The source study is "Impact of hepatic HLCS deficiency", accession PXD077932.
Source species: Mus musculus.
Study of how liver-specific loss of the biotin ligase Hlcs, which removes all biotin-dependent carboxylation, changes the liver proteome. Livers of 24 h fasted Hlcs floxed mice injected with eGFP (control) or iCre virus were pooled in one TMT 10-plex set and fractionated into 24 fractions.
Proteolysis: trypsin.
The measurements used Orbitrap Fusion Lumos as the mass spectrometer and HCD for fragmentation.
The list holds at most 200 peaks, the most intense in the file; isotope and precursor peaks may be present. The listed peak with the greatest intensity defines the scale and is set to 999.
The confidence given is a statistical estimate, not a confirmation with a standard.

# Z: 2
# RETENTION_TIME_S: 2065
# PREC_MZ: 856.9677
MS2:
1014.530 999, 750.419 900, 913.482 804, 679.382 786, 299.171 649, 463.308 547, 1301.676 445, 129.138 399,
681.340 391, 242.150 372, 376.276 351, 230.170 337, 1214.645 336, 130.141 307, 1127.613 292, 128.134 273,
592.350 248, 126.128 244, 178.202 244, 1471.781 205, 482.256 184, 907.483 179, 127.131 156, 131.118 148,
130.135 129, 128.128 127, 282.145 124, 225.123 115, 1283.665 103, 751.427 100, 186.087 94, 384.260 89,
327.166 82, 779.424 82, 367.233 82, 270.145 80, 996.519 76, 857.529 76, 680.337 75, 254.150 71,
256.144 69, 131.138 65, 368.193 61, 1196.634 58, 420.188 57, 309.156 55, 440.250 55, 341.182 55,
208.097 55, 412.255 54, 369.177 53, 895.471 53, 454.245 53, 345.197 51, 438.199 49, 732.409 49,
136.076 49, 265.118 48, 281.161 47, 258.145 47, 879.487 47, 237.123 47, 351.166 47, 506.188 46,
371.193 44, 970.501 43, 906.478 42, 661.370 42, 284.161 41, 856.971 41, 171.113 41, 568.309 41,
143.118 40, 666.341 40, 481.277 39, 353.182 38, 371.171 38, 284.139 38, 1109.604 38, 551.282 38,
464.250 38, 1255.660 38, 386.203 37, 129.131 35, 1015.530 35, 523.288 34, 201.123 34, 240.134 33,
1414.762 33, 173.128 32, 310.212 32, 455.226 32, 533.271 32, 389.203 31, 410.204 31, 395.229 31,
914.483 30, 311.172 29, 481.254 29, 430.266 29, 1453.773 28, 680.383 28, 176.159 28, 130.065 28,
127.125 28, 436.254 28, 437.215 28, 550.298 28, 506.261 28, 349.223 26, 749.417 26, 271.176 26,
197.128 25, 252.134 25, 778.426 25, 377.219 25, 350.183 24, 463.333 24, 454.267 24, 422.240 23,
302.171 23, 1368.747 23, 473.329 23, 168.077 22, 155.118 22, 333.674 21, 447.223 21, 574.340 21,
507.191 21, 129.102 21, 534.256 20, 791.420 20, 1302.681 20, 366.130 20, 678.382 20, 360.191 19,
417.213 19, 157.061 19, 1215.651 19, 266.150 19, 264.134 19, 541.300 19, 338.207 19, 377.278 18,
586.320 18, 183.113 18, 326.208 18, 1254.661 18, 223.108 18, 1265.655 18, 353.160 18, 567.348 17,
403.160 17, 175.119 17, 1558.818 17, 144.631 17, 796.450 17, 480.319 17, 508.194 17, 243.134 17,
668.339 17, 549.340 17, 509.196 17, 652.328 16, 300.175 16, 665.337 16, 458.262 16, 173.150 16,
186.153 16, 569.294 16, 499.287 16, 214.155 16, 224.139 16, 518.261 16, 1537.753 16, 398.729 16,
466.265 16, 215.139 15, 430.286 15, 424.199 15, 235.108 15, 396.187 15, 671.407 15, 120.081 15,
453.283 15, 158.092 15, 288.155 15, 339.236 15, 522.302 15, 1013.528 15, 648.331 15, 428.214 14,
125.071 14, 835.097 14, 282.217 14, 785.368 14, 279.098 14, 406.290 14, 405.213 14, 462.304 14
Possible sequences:
- LQGLSSLTYASESK(tmt)	99%
Molecular formula: C72[13C]4H126N17[15N]O26; Monoisotopic mass: 1711.9195 Da; Precursor mass error: +0.8 ppm; Intensity explained: 73%; Bonds covered: 12 of 13; Protein: Tetratricopeptide repeat protein 39C (Ttc39c, Q8VE09); Protein's organism: Mus musculus
Annotation: {"126.128": "reporter ion", "127.125": "reporter ion", "127.131": "reporter ion", "128.128": "reporter ion", "128.134": "reporter ion", "129.131": "reporter ion", "129.138": "reporter ion", "130.135": "reporter ion", "130.141": "reporter ion", "131.138": "reporter ion", "136.076": "immonium Y", "143.118": "internal GL-CO", "158.092": "internal QG-CO", "171.113": "internal GL", "173.128": "internal LS-CO", "183.113": "internal LS-H2O", "186.087": "internal QG", "197.128": "internal LT-H2O", "201.123": "internal LS", "214.155": "a2", "215.139": "internal LT", "224.139": "b2-H2O", "225.123": "b2-NH3", "230.170": "intact tag", "235.108": "internal YA", "237.123": "internal TY-CO", "240.134": "internal GLS-H2O", "242.150": "b2", "258.145": "internal GLS", "265.118": "internal TY", "270.145": "internal LSS-H2O", "271.176": "a3", "281.161": "b3-H2O", "282.145": "b3-NH3", "284.161": "internal SLT-H2O", "288.155": "internal LSS", "299.171": "b3", "300.175": "b3 13C", "302.171": "internal SLT", "376.276": "y1", "377.278": "y1 13C", "384.260": "a4", "386.203": "internal QGLS", "389.203": "internal SSLT", "395.229": "b4-NH3", "412.255": "b4", "463.308": "y2", "481.277": "b5-H2O", "482.256": "b5-NH3", "499.287": "b5", "568.309": "b6-H2O", "569.294": "b6-NH3", "574.340": "y3-H2O", "586.320": "b6", "592.350": "y3", "661.370": "y4-H2O", "679.382": "y4", "680.383": "y4 13C", "732.409": "y5-H2O", "750.419": "y5", "751.427": "y5 13C", "791.420": "y13-H2O++", "856.971": "parent++", "895.471": "y6-H2O", "913.482": "y6", "914.483": "y6 13C", "996.519": "y7-H2O", "1014.530": "y7", "1015.530": "y7 13C", "1109.604": "y8-H2O", "1127.613": "y8", "1196.634": "y9-H2O", "1214.645": "y9", "1215.651": "y9 13C", "1283.665": "y10-H2O", "1301.676": "y10", "1302.681": "y10 13C", "1414.762": "y11", "1453.773": "y12-H2O", "1471.781": "y12"}